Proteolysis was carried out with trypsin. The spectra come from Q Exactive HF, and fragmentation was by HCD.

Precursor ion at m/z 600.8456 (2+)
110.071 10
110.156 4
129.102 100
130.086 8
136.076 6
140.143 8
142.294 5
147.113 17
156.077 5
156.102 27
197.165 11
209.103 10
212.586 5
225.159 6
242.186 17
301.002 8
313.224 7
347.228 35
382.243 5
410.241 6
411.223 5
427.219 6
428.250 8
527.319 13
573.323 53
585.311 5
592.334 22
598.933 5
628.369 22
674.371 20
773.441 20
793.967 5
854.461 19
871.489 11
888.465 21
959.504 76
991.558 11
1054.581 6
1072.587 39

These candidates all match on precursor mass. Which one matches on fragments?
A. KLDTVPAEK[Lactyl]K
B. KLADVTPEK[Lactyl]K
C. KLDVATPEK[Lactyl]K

B: KLADVTPEK[Lactyl]K.

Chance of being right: 90%
What each peak is: y1-H2O+ = 129.102, y8+ = 959.504, y4+ = 573.323, y9+ = 1072.587, y2+ = 347.228, precursor-NH3++ = 592.334, b6+ = 628.369, y7+ = 888.465, y5+ = 674.371, y6+ = 773.441, b8+ = 854.461, b2+ = 242.186, y1+ = 147.113, b5+ = 527.319, b4+ = 428.250, y1-NH3+ = 130.086, b3+ = 313.224, internal PEK[Lactyl] = 427.219, b2-NH3+ = 225.159, b9+ = 1054.581, b4-H2O+ = 410.241, b4-NH3+ = 411.223